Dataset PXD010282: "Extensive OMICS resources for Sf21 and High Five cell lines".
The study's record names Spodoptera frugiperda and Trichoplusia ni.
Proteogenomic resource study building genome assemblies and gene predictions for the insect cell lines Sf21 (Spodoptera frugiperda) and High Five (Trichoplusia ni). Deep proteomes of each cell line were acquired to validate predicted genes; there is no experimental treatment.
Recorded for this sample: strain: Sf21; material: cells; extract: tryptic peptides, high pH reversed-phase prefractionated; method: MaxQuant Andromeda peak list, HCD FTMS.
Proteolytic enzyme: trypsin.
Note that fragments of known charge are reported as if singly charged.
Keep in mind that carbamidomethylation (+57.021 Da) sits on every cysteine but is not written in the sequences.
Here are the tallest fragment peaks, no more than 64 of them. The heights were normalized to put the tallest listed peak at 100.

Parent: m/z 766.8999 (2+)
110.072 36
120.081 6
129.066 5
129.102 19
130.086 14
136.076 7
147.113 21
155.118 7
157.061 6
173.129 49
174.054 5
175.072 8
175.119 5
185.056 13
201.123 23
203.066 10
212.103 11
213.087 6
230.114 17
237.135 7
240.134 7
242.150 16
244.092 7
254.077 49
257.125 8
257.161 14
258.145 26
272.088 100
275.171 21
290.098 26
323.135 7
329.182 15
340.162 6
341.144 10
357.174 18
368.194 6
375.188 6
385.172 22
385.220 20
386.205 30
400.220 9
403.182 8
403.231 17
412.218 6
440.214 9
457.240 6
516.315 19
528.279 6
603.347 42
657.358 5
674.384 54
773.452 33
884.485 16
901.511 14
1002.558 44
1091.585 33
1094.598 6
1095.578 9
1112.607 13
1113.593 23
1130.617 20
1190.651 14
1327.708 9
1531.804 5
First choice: DSSIQTQVASLQQK
Conf.: firm, 99%
Competing matches: none in contention
PTMs: none | Calculated monoisotopic mass: 1531.7842 Da | Precursor mass error: +0.7 ppm | Bonds covered: 12 of 13 | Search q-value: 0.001 | Neutral mass: 1531.785 Da
Ion assignments: 147.113: y_1 +K, 275.171: y_2 +Q, 403.231: y_3 +Q, 516.315: y_4 +L, 603.347: y_5 +S, 674.384: y_6 +A, 773.452: y_7 +V, 901.511: y_8 +Q, 1002.558: y_9 +T, 1130.617: y_10 +Q, 203.066: b_2 +DS, 290.098: b_3 +S, 403.182: b_4 +I, 129.102: y_1-H2O, 130.086: y_1-NH3, 257.161: y_2-H2O, 258.145: y_2-NH3, 385.220: y_3-H2O, 386.205: y_3-NH3, 657.358: y_6-NH3, 884.485: y_8-NH3, 1112.607: y_10-H2O, 1113.593: y_10-NH3, 185.056: b_2-H2O, 272.088: b_3-H2O, 385.172: b_4-H2O, 175.072: a_2, 375.188: a_4, 173.129: internal SI-CO, 201.123: internal SI, 212.103: internal QT-H2O, 230.114: internal QT, 242.150: internal IQ, 257.125: internal QQ, 329.182: internal SIQ, 400.220: internal TQVA, 457.240: internal QTQV